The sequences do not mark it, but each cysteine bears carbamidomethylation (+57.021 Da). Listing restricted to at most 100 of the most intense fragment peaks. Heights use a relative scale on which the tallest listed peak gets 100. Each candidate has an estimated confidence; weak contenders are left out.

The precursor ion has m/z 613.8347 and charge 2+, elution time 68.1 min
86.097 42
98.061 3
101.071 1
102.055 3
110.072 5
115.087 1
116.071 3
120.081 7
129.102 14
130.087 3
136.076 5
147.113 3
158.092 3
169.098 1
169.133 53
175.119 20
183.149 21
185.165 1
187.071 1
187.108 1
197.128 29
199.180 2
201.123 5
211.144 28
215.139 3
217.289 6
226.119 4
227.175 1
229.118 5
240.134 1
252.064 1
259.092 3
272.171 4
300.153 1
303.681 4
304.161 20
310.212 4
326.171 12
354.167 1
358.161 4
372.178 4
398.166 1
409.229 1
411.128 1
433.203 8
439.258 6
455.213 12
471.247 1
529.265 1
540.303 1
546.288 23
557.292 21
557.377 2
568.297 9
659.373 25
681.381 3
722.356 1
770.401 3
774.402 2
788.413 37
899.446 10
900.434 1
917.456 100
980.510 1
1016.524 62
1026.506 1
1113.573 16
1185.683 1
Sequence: no peptide assigned

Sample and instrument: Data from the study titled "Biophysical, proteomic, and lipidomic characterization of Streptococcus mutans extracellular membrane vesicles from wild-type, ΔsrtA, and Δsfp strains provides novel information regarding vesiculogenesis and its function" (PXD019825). The biological source of the sample is Streptococcus mutans serotype C. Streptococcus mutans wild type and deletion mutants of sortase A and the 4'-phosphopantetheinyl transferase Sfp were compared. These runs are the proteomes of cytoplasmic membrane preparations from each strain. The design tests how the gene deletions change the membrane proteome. Experimental condition: material: cytoplasmic membrane; medium: Terleckyj defined medium; genotype: wild type. Protease: trypsin. Instrument: Q Exactive HF.